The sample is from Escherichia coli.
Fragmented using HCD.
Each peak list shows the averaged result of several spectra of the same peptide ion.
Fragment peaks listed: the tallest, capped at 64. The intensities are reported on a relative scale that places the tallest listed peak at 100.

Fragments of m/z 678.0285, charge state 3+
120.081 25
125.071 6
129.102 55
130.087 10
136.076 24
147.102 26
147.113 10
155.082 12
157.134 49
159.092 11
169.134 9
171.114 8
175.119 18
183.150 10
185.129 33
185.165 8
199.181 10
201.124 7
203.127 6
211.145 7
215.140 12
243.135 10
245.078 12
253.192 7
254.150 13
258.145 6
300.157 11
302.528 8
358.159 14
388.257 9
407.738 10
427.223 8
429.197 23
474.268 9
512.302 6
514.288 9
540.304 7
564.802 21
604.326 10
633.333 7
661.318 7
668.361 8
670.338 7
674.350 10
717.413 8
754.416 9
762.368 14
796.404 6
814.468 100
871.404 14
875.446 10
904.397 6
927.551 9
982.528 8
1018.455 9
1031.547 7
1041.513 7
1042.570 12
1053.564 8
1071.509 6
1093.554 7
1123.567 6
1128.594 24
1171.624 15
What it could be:
#1 IPVELHVLLNDDAETPTR (highly likely, 90%)
PTMs: none
Formula: C89H146N24O30
Monoisotopic mass: 2031.0637 Da
Backbone bonds with an ion: 6 of 17
Order not shown by the fragments: I1-P2, V3-L9, A13-E14, T15-T17
What each peak is: y1 at 175.119; y6 at 674.350; a2 at 183.150; y4 at 474.268; y9 at 1018.455; b2 at 211.145; y8 at 904.397